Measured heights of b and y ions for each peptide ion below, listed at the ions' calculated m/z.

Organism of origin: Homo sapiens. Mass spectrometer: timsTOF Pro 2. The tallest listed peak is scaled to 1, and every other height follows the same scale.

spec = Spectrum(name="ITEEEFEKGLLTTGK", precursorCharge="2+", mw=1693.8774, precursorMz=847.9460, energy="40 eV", data=[(519.3137, 1.000, "y5"), (602.2668, 0.781, "b5"), (749.3352, 0.377, "b6"), (817.5142, 0.509, "y8"), (1222.6677, 0.553, "y11"), (1289.6624, 0.763, "b11"), (1548.7792, 0.307, "b14")])

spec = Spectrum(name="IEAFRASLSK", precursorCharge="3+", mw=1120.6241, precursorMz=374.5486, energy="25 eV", data=[(234.1448, 0.221, "y2"), (243.1339, 0.122, "b2"), (344.6925, 0.206, "b6(2+)"), (347.2289, 0.033, "y3"), (404.7374, 0.376, "y7(2+)"), (434.2609, 0.312, "y4"), (440.2560, 1.000, "y8(2+)"), (488.2665, 0.197, "b9(2+)"), (504.7773, 0.725, "y9(2+)"), (505.2980, 0.153, "y5"), (661.3992, 0.318, "y6"), (775.4097, 0.467, "b7"), (808.4676, 0.339, "y7"), (879.5047, 0.069, "y8")])

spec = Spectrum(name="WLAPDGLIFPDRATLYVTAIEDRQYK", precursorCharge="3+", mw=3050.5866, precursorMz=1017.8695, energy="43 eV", data=[(300.1707, 0.956, "b2"), (310.1761, 0.669, "y2"), (355.1850, 0.713, "y5(2+)"), (371.2078, 0.824, "b3"), (438.2347, 0.618, "y3"), (562.2908, 0.154, "y9(2+)"), (583.2875, 1.000, "b5"), (640.3090, 0.603, "b6"), (709.3628, 0.441, "y5"), (753.3930, 0.360, "b7"), (838.4053, 0.566, "y6"), (951.4894, 0.360, "y7"), (1015.5410, 0.375, "b18(2+)"), (1020.0314, 0.448, "y17(2+)"), (1093.5657, 0.706, "y18(2+)"), (1110.5983, 0.147, "b10"), (1123.5742, 0.177, "y9"), (1150.1077, 0.529, "y19(2+)"), (1222.6426, 0.544, "y10"), (1235.1604, 0.735, "y21(2+)"), (1341.2003, 0.353, "y23(2+)"), (1376.7189, 0.640, "y24(2+)"), (1385.7059, 0.177, "y11"), (1453.2478, 0.551, "b25(2+)")])

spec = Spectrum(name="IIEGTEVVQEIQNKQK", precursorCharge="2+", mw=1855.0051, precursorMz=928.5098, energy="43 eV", data=[(403.2664, 0.681, "y3"), (514.2872, 0.815, "b5"), (517.3093, 1.000, "y4"), (643.3297, 0.613, "b6"), (645.3679, 0.378, "y5"), (742.3981, 0.773, "b7"), (758.4519, 0.445, "y6"), (841.4666, 0.933, "b8"), (887.4945, 0.370, "y7"), (969.5251, 0.597, "b9"), (1015.5531, 0.681, "y8"), (1114.6215, 0.630, "y9"), (1211.6519, 0.076, "b11"), (1213.6899, 0.571, "y10"), (1443.7802, 0.344, "y12"), (1629.8442, 0.588, "y14")])

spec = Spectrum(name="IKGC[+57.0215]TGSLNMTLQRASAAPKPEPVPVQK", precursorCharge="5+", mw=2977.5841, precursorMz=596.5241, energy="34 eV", data=[(374.2398, 1.000, "y3"), (459.2384, 0.647, "b4"), (471.2926, 0.655, "y4"), (560.2861, 0.798, "b5"), (617.3076, 0.546, "b6"), (667.4138, 0.815, "y6"), (674.3852, 0.622, "y13(2+)"), (704.3396, 0.462, "b7"), (796.4564, 0.252, "y7"), (817.4236, 0.697, "b8"), (893.5091, 0.613, "y8"), (931.4666, 0.605, "b9"), (1118.6569, 0.344, "y10")])

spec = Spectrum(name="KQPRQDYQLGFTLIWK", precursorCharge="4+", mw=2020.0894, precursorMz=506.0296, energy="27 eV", data=[(333.1921, 0.735, "y2"), (458.7354, 0.934, "b7(2+)"), (522.7647, 0.684, "b8(2+)"), (559.3602, 0.581, "y4"), (579.3067, 0.757, "b9(2+)"), (607.8174, 0.838, "b10(2+)"), (660.4079, 0.684, "y5"), (681.3517, 1.000, "b11(2+)"), (753.4002, 0.787, "b6"), (864.4978, 0.669, "y7"), (916.4636, 0.566, "b7")])

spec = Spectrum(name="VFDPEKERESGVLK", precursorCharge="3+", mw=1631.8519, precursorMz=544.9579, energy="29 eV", data=[(247.1441, 0.402, "b2"), (260.1969, 0.154, "y2"), (362.1711, 0.386, "b3"), (459.2562, 0.434, "y8(2+)"), (501.2562, 0.170, "b8(2+)"), (503.3188, 0.149, "y5"), (523.3036, 0.399, "y9(2+)"), (609.2935, 0.282, "b10(2+)"), (632.3614, 0.154, "y6"), (636.3513, 0.806, "y11(2+)"), (637.8042, 0.277, "b11(2+)"), (687.3384, 0.372, "b12(2+)"), (693.8648, 1.000, "y12(2+)"), (743.8804, 0.513, "b13(2+)"), (767.3990, 0.729, "y13(2+)"), (917.5051, 0.327, "y8"), (1045.6000, 0.114, "y9"), (1174.6426, 0.162, "y10"), (1271.6954, 0.144, "y11"), (1274.6012, 0.213, "b11")])

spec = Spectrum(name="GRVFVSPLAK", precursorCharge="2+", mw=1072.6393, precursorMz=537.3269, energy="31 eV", data=[(218.1499, 0.231, "y2"), (428.2867, 0.419, "y4"), (460.2667, 0.300, "b4"), (515.3188, 0.231, "y5"), (559.3351, 0.318, "b5"), (614.3872, 0.357, "y6"), (646.3671, 0.563, "b6"), (761.4556, 0.419, "y7"), (856.5040, 0.892, "b8"), (860.5240, 0.347, "y8"), (927.5411, 1.000, "b9")])

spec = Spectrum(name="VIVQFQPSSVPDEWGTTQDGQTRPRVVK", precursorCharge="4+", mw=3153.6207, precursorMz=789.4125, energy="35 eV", data=[(312.2282, 0.635, "b3"), (440.2867, 0.467, "b4"), (520.8198, 0.443, "y9(2+)"), (578.3333, 0.196, "y10(2+)"), (587.3552, 0.349, "b5"), (598.4035, 0.388, "y5"), (642.3625, 0.349, "y11(2+)"), (692.8864, 0.306, "y12(2+)"), (715.4138, 0.443, "b6"), (743.4102, 0.329, "y13(2+)"), (771.9210, 0.373, "y14(2+)"), (812.4665, 0.196, "b7"), (864.9606, 0.498, "y15(2+)"), (899.4985, 0.220, "b8"), (929.4819, 0.373, "y16(2+)"), (986.5306, 0.553, "b9"), (986.9954, 0.306, "y17(2+)"), (1035.5217, 1.000, "y18(2+)"), (1040.6323, 0.294, "y9"), (1085.5990, 0.263, "b10"), (1128.5720, 0.455, "y20(2+)"), (1172.0880, 0.239, "y21(2+)"), (1220.6144, 0.294, "y22(2+)"), (1327.6459, 0.322, "b24(2+)")])

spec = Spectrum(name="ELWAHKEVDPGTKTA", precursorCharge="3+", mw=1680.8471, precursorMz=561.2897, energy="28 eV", data=[(319.1976, 0.629, "y3"), (477.2668, 0.466, "y5"), (500.2504, 0.312, "b4"), (523.2798, 0.545, "y10(2+)"), (554.7747, 0.725, "b9(2+)"), (574.3195, 1.000, "y6"), (591.8093, 0.407, "y11(2+)"), (627.3279, 0.725, "y12(2+)"), (637.3093, 0.497, "b5"), (682.3357, 0.646, "b12(2+)"), (689.3464, 0.265, "y7"), (720.3675, 0.646, "y13(2+)"), (788.4149, 0.296, "y8"), (894.4468, 0.492, "b7"), (1108.5422, 0.296, "b9")])

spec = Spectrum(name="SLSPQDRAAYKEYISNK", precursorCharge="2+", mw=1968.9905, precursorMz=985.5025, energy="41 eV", data=[(461.2718, 0.664, "y4"), (624.3351, 1.000, "y5"), (753.3777, 0.849, "y6"), (881.4727, 0.445, "y7"), (1089.5323, 0.689, "b10"), (1346.6699, 0.546, "b12")])

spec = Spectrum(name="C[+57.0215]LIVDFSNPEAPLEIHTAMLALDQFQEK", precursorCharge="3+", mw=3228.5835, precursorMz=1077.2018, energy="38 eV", data=[(274.1220, 0.496, "b2"), (387.2061, 1.000, "b3"), (404.2140, 0.067, "y3"), (486.2745, 0.400, "b4"), (601.3014, 0.733, "b5"), (679.3409, 0.830, "y5"), (748.3698, 0.215, "b6"), (766.3823, 0.541, "y13(2+)"), (794.3679, 0.430, "y6"), (822.9243, 0.593, "y14(2+)"), (835.4019, 0.348, "b7"), (907.4520, 0.607, "y7"), (949.4448, 0.355, "b8"), (968.9773, 0.800, "b17(2+)"), (978.4891, 0.200, "y8"), (992.5140, 0.808, "y17(2+)"), (1092.5540, 0.867, "y19(2+)"), (1126.5581, 0.370, "b20(2+)"), (1141.0803, 0.941, "y20(2+)"), (1175.5402, 0.430, "b10"), (1198.1018, 0.556, "y21(2+)"), (1241.6178, 0.370, "y22(2+)"), (1246.5773, 0.363, "b11"), (1315.1520, 0.963, "y23(2+)"), (1372.6654, 0.489, "y24(2+)")])

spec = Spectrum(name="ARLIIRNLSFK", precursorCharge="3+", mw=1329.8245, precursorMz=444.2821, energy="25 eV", data=[(228.1455, 0.983, "b2"), (362.2531, 0.874, "b6(2+)"), (381.2133, 0.513, "y3"), (419.2745, 0.202, "b7(2+)"), (454.3136, 0.185, "b4"), (475.8165, 1.000, "b8(2+)"), (519.3325, 0.882, "b9(2+)"), (567.3977, 0.328, "b5"), (592.8668, 1.000, "b10(2+)"), (608.3402, 0.790, "y5"), (723.4988, 0.664, "b6")])